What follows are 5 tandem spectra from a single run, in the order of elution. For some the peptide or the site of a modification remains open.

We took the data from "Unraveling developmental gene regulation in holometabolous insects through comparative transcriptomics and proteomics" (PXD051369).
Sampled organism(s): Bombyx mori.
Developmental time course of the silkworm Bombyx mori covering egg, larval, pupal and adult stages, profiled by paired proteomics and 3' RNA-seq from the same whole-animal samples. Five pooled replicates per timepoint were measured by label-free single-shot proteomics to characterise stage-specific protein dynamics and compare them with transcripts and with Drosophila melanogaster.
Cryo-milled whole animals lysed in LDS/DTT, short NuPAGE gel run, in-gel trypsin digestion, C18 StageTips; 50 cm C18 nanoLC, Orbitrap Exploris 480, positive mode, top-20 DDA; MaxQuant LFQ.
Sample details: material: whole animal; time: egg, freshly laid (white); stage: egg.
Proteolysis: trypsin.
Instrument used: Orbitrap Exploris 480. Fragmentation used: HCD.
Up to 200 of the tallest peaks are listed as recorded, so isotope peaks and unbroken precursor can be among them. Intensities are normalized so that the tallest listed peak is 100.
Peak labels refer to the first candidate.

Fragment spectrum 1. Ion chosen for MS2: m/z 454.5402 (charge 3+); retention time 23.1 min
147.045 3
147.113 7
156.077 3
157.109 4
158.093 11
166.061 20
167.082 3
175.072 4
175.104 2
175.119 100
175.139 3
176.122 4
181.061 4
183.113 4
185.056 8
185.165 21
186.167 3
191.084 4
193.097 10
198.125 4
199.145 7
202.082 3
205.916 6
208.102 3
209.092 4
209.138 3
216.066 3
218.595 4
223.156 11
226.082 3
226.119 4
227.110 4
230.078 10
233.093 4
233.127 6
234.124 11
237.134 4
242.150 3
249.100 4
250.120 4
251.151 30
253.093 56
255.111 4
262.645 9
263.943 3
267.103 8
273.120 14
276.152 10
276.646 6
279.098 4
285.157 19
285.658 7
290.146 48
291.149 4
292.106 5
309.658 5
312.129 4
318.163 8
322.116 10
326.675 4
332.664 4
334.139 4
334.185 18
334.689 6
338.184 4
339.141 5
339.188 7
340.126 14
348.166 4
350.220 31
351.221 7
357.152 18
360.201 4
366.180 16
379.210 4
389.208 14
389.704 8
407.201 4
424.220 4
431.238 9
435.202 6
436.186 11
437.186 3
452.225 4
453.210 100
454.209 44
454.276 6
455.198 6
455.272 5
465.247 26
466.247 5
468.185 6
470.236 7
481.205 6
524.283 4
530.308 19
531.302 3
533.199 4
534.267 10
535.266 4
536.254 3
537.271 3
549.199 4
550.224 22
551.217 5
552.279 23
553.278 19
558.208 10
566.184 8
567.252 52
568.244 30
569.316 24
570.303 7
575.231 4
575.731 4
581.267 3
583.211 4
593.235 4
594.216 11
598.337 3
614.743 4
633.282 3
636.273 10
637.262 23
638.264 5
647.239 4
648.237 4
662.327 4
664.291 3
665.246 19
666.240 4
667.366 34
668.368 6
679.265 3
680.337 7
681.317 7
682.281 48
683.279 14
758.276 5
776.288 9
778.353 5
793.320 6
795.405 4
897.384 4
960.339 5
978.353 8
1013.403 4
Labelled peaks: 175.12 = y_1; 290.15 = y_2; 227.11 = y_3 2+; 567.25 = y_4; 682.28 = y_5; 575.23 = y_9 2+; 350.22 = b_3; 465.25 = b_4; 233.13 = b_4 2+; 552.28 = b_5; 276.65 = b_5 2+; 680.34 = b_6; 157.11 = y_1-H2O; 158.09 = y_1-NH3; 273.12 = y_2-NH3; 435.20 = y_3-H2O; 436.19 = y_3-NH3; 218.60 = y_3-NH3 2+; 550.22 = y_4-NH3; 665.25 = y_5-NH3; 793.32 = y_6-NH3; 534.27 = b_5-H2O; 662.33 = b_6-H2O; 185.17 = a_2; 524.28 = a_5; 202.08 = internal-N[Deamidated]N-CO; 223.16 = internal-IH-CO; 230.08 = internal-N[Deamidated]N; 251.15 = internal-IH; 253.09 = internal-HD; 279.10 = internal-YD; 322.12 = internal-HDS-H2O; 340.13 = internal-HDS; 366.18 = internal-IHD; 453.21 = internal-IHDS; 468.19 = internal-HDSQ; 176.12 = y_1 13C; 186.17 = a_2 13C; 291.15 = y_2 13C; 351.22 = b_3 13C; 437.19 = y_3-NH3 13C; 454.21 = internal-IHDS 13C; 466.25 = b_4 13C; 535.27 = b_5-H2O 13C; 575.73 = y_9 2+ 13C; 683.28 = y_5 13C
Ranked matches: {"VIHDSQN[Deamidated]NYDR": "80%", "VIHDSQNN[Deamidated]YDR": "15%"}
Neutral mass: 1360.599 Da

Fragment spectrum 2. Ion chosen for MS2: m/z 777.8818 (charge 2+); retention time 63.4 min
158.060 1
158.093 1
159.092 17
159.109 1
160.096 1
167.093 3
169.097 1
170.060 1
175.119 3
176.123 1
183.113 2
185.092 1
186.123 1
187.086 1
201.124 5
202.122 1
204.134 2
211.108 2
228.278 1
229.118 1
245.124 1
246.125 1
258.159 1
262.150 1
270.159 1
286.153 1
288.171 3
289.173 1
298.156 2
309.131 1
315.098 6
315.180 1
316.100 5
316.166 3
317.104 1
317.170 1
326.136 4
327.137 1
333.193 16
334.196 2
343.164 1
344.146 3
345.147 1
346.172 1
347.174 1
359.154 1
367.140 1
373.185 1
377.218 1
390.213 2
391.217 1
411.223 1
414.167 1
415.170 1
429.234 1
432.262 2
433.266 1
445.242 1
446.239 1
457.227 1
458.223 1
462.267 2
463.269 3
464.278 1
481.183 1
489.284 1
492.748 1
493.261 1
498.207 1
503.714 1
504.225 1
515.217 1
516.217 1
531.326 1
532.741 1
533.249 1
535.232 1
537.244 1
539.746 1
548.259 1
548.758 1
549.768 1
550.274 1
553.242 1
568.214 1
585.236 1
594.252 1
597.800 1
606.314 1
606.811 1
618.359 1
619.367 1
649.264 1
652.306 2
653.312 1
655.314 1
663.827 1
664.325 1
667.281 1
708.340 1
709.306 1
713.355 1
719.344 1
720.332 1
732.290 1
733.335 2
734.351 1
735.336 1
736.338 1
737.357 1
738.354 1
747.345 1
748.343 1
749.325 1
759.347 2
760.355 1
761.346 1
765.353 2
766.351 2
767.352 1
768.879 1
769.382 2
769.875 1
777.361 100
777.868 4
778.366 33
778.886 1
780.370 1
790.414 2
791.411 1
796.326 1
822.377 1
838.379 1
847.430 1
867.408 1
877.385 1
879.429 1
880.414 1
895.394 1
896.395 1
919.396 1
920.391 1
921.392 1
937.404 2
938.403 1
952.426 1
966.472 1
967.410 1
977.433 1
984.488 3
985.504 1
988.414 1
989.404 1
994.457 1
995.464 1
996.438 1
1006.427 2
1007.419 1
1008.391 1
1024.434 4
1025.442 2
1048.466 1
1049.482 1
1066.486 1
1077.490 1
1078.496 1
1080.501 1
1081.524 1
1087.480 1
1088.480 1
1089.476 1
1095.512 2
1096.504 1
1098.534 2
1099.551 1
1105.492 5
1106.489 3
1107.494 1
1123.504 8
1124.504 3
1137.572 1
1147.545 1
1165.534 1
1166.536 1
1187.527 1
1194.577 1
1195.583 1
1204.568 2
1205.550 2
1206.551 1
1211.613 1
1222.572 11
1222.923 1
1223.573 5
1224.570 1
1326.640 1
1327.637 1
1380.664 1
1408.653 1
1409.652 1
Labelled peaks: 333.19 = y_2; 432.26 = y_3; 531.33 = y_4; 618.36 = y_5; 790.41 = y_7; 984.49 = y_8; 492.75 = y_8 2+; 1098.53 = y_9; 549.77 = y_9 2+; 1211.61 = y_10; 606.31 = y_10 2+; 1326.64 = y_11; 663.83 = y_11 2+; 713.36 = y_12 2+; 229.12 = b_2; 344.15 = b_3; 457.23 = b_4; 765.35 = b_6; 822.38 = b_7; 937.40 = b_8; 1024.43 = b_9; 1123.50 = b_10; 1222.57 = b_11; 1408.65 = b_12; 315.18 = y_2-H2O; 316.17 = y_2-NH3; 966.47 = y_8-H2O; 597.80 = y_10-NH3 2+; 655.31 = y_11-NH3 2+; 211.11 = b_2-H2O; 326.14 = b_3-H2O; 747.35 = b_6-H2O; 919.40 = b_8-H2O; 1006.43 = b_9-H2O; 503.71 = b_9-H2O 2+; 1105.49 = b_10-H2O; 1204.57 = b_11-H2O; 1205.55 = b_11-NH3; 201.12 = a_2; 429.23 = a_4; 737.36 = a_6; 996.44 = a_9; 1095.51 = a_10; 1194.58 = a_11; 1380.66 = a_12; 768.88 = prec-H2O 2+; 258.16 = internal-VW-CO; 286.15 = internal-VW; 309.13 = internal-NH[Carbamidomethyl]; 343.16 = internal-DIN; 359.15 = internal-GDSV; 481.18 = internal-NH[Carbamidomethyl]GD; 537.24 = internal-DINH[Carbamidomethyl]; 159.09 = imm(W); 160.10 = imm(W) 13C; 317.17 = y_2-NH3 13C; 327.14 = b_3-H2O 13C; 334.20 = y_2 13C; 345.15 = b_3 13C; 433.27 = y_3 13C; 550.27 = y_9 2+ 13C; 606.81 = y_10 2+ 13C; 619.37 = y_5 13C; 664.33 = y_11 2+ 13C; 738.35 = a_6 13C; 748.34 = b_6-H2O 13C; 766.35 = b_6 13C; 767.35 = b_6 13C2; 769.38 = prec-H2O 2+ 13C; 791.41 = y_7 13C; 920.39 = b_8-H2O 13C; 921.39 = b_8-H2O 13C2; 938.40 = b_8 13C; 1025.44 = b_9 13C; 1106.49 = b_10-H2O 13C; 1107.49 = b_10-H2O 13C2; 1124.50 = b_10 13C; 1195.58 = a_11 13C; 1206.55 = b_11-NH3 13C; 1223.57 = b_11 13C; 1224.57 = b_11 13C2; 1327.64 = y_11 13C; 1409.65 = b_12 13C
Ranked matches: {"EVDINH[Carbamidomethyl]GDSVVWK": "75%"}
Neutral mass: 1553.749 Da

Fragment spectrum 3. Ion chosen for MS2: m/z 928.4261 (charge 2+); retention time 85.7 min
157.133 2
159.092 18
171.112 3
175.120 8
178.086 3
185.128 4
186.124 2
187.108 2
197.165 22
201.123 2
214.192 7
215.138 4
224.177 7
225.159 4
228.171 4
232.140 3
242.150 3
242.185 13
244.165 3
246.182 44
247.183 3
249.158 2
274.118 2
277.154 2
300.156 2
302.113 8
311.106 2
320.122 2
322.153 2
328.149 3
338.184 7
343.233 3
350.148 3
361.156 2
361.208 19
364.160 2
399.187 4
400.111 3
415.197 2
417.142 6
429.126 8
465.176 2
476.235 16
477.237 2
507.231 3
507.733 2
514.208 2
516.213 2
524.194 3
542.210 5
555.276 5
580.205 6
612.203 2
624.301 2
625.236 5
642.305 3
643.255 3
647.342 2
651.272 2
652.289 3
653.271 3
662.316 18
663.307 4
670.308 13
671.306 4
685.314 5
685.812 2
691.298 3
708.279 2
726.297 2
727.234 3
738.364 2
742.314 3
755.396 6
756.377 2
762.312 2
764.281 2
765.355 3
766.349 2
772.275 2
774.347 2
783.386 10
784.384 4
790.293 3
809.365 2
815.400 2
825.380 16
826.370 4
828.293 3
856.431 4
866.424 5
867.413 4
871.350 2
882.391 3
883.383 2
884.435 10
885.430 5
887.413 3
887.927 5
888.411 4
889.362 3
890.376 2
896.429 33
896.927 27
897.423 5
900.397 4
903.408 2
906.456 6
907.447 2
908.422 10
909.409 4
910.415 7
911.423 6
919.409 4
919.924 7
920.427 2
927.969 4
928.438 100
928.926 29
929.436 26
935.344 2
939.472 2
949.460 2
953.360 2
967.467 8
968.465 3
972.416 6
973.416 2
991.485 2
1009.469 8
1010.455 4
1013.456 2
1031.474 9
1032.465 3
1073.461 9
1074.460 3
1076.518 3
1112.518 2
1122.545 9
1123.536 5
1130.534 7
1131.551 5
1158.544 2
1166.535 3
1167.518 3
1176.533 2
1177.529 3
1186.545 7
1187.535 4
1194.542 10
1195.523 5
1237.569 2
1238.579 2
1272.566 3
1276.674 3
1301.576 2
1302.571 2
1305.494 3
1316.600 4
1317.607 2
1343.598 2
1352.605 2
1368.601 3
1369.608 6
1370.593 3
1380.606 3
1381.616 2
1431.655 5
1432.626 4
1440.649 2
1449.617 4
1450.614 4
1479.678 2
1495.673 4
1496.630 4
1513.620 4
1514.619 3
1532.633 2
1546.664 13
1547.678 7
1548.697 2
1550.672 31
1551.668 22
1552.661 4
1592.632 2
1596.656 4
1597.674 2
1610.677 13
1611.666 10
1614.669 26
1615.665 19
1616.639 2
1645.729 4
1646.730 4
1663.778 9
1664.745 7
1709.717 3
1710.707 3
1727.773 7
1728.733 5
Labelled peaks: 246.18 = y_2; 361.21 = y_3; 476.24 = y_4; 662.32 = y_5; 825.38 = y_6; 972.42 = y_7; 1073.46 = y_8; 1186.55 = y_9; 1301.58 = y_10; 1513.62 = y_12; 1614.67 = y_13; 242.19 = b_2; 343.23 = b_3; 555.28 = b_5; 670.31 = b_6; 783.39 = b_7; 884.44 = b_8; 1031.47 = b_9; 1194.54 = b_10; 1380.61 = b_11; 1610.68 = b_13; 1709.72 = b_14; 228.17 = y_2-H2O; 908.42 = y_7-CH4SO; 1009.47 = y_8-CH4SO; 1122.55 = y_9-CH4SO; 1237.57 = y_10-CH4SO; 1352.61 = y_11-CH4SO; 1449.62 = y_12-CH4SO; 1550.67 = y_13-CH4SO; 1596.66 = y_13-H2O; 224.18 = b_2-H2O; 225.16 = b_2-NH3; 652.29 = b_6-H2O; 653.27 = b_6-NH3; 866.42 = b_8-H2O; 867.41 = b_8-NH3; 1013.46 = b_9-H2O; 507.23 = b_9-H2O 2+; 1130.53 = b_10-CH4SO; 1176.53 = b_10-H2O; 1546.66 = b_13-CH4SO; 214.19 = a_2; 755.40 = a_7; 1166.54 = a_10; 896.43 = prec-CH4SO 2+; 919.41 = prec-H2O 2+; 919.92 = prec-NH3 2+; 215.14 = internal-IT; 274.12 = internal-WD-CO; 302.11 = internal-WD; 311.11 = internal-M[Oxidation]Y; 322.15 = internal-YW-CO; 350.15 = internal-YW; 417.14 = internal-WDD; 429.13 = internal-TD[Dehydrated]DD; 465.18 = internal-YWD; 516.21 = internal-WDDV; 580.21 = internal-YWDD; 159.09 = imm(W); 247.18 = y_2 13C; 477.24 = y_4 13C; 507.73 = b_9-H2O 2+ 13C; 671.31 = b_6 13C; 784.38 = b_7 13C; 896.93 = prec-CH4SO 2+ 13C; 897.42 = prec-CH4SO 2+ 13C2; 920.43 = prec-NH3 2+ 13C; 973.42 = y_7 13C; 1074.46 = y_8 13C; 1177.53 = b_10-H2O 13C; 1238.58 = y_10-CH4SO 13C; 1302.57 = y_10 13C; 1381.62 = b_11 13C; 1450.61 = y_12-CH4SO 13C; 1514.62 = y_12 13C; 1547.68 = b_13-CH4SO 13C; 1551.67 = y_13-CH4SO 13C; 1552.66 = y_13-CH4SO 13C2; 1615.67 = y_13 13C; 1710.71 = b_14 13C
Ranked matches: {"KITD[Dehydrated]DDLTM[Oxidation]YWDDVK": "35%", "KITDD[Dehydrated]DLTM[Oxidation]YWDDVK": "35%", "KITDDD[Dehydrated]LTM[Oxidation]YWDDVK": "15%", "KIT[Dehydrated]DDDLTM[Oxidation]YWDDVK": "5%"}
Neutral mass: 1854.838 Da

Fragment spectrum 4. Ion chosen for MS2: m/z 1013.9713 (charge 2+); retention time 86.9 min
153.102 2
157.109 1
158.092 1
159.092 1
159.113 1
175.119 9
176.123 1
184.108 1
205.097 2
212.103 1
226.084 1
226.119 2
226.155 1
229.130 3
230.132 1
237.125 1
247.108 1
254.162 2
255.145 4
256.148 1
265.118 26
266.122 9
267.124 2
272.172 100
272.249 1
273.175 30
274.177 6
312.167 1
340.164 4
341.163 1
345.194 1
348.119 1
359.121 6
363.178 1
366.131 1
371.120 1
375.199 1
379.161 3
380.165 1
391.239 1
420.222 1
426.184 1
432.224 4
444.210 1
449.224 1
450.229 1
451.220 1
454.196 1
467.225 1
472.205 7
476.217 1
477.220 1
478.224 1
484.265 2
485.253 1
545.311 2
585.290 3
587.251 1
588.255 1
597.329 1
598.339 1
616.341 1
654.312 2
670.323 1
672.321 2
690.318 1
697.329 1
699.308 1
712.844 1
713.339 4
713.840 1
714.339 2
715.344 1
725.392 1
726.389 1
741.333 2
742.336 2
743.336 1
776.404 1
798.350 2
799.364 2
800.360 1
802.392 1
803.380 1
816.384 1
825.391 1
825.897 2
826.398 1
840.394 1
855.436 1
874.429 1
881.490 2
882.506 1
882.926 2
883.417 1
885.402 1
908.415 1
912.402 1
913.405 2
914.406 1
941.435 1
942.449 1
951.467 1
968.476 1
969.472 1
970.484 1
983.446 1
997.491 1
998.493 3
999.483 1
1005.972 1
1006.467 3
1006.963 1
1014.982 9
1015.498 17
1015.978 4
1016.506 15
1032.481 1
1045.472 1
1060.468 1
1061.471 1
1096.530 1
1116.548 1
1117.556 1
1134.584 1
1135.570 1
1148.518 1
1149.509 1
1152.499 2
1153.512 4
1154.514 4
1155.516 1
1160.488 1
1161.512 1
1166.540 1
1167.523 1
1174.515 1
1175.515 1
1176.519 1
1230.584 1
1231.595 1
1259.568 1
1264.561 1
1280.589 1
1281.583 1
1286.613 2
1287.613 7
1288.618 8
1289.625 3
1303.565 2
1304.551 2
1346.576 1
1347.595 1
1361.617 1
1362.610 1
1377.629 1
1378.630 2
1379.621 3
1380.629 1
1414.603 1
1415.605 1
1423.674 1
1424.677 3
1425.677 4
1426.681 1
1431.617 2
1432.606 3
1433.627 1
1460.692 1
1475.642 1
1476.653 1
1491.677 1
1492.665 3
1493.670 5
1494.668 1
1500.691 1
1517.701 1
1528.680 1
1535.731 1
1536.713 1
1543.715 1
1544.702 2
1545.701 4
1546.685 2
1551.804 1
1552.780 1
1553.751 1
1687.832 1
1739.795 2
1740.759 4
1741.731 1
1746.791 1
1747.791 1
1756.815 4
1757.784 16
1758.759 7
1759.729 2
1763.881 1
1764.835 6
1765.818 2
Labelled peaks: 175.12 = y_1; 272.17 = y_2; 597.33 = y_5; 725.39 = y_6; 968.48 = y_8; 1286.61 = y_11; 1423.67 = y_12; 265.12 = b_2; 379.16 = b_3; 476.22 = b_4; 741.33 = b_6; 798.35 = b_7; 912.40 = b_8; 587.25 = b_10 2+; 1543.72 = b_13; 157.11 = y_1-H2O; 158.09 = y_1-NH3; 254.16 = y_2-H2O; 255.15 = y_2-NH3; 467.23 = y_4-NH3; 951.47 = y_8-NH3; 816.38 = y_14-NH3 2+; 247.11 = b_2-H2O; 237.13 = a_2; 713.34 = a_6; 184.11 = internal-NP-CO; 212.10 = internal-NP; 226.12 = internal-PQ; 340.16 = internal-NPQ; 363.18 = internal-PQH; 477.22 = internal-NPQH; 176.12 = y_1 13C; 256.15 = y_2-NH3 13C; 266.12 = b_2 13C; 267.12 = b_2 13C2; 273.18 = y_2 13C; 274.18 = y_2 13C2; 341.16 = internal-NPQ 13C; 380.17 = b_3 13C; 714.34 = a_6 13C; 715.34 = a_6 13C2; 726.39 = y_6 13C
Ranked matches: {"LENPQHGNFNEQLPDPR plus a sodium ion in place of a proton (+21.982 Da), site not determined": "40%"}
Neutral mass: 2025.928 Da

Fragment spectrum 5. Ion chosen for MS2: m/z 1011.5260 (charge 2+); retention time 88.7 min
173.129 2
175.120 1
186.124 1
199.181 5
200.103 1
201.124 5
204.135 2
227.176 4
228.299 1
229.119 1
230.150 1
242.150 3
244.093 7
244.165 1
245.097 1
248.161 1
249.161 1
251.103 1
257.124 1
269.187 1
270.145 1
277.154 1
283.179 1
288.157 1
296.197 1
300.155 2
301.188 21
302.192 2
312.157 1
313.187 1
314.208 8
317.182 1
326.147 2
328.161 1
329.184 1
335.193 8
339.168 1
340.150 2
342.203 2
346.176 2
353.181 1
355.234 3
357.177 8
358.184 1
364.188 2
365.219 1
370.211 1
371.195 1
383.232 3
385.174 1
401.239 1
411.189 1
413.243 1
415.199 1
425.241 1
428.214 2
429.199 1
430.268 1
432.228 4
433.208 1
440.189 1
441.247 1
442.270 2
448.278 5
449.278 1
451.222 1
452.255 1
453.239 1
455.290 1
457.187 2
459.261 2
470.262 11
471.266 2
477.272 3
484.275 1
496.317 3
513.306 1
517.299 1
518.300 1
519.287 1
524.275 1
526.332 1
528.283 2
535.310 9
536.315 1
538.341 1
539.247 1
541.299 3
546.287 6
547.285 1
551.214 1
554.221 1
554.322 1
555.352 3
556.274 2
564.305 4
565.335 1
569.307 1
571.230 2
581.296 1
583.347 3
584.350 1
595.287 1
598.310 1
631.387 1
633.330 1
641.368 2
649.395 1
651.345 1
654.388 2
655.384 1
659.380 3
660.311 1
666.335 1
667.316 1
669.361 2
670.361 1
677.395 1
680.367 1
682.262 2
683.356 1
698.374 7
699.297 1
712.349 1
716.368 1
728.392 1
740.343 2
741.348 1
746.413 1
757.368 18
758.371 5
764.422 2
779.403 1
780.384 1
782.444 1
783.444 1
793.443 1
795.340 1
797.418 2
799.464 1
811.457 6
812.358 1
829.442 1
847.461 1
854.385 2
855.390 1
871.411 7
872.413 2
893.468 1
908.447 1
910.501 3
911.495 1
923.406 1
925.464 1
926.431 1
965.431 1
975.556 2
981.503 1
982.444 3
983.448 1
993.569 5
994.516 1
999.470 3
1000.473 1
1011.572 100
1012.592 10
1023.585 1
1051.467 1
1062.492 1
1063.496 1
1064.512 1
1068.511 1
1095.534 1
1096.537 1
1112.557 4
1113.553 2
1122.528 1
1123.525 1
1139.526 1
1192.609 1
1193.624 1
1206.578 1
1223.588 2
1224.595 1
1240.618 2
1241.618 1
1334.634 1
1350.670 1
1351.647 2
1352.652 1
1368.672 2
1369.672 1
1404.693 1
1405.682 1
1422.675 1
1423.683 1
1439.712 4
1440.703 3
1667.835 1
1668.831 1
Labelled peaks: none made
Ranked matches: no confident match
Neutral mass: 2021.037 Da